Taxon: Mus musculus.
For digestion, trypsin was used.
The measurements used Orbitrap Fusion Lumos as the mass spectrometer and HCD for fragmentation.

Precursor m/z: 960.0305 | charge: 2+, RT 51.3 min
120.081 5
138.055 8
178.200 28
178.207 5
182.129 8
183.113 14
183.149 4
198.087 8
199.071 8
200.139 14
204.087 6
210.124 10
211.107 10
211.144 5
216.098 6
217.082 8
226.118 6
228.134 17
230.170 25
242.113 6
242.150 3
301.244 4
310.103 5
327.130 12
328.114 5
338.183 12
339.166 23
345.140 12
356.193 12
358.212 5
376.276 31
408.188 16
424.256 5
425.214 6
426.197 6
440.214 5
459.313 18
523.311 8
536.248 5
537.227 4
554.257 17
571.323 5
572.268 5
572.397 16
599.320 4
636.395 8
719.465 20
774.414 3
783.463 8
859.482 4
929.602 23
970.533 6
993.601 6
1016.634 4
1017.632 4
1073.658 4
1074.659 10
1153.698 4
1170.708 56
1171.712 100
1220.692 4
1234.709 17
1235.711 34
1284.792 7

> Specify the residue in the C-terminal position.
K (lysine).

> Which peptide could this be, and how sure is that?
QVQSEIPGSPIFLM(ox)K(tmt) [very high, 99%]

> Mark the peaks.
imm. F at 120.081 | a2 at 200.139 | b2-18 at 210.124 | b2-17 at 211.107 | b2 at 228.134 | whole tag at 230.170 | int PGS at 242.113 | int QSE-18 at 327.130 | b3-18 at 338.183 | b3-17 at 339.166 | int QSE at 345.140 | b3 at 356.193 | int PIF at 358.212 | y1 at 376.276 | b4-18 at 425.214 | b4-17 at 426.197 | y2-64 at 459.313 | y2 at 523.311 | b5-18 at 554.257 | b5 at 572.268 | y3-64 at 572.397 | int PGSPIF at 599.320 | y3 at 636.395 | y4-64 at 719.465 | y4 at 783.463 | y6-64 at 929.602 | y6 at 993.601 | y7-64 at 1016.634 | y7-64 isotope at 1017.632 | y8-64 at 1073.658 | y9-64 at 1170.708 | y9 at 1234.709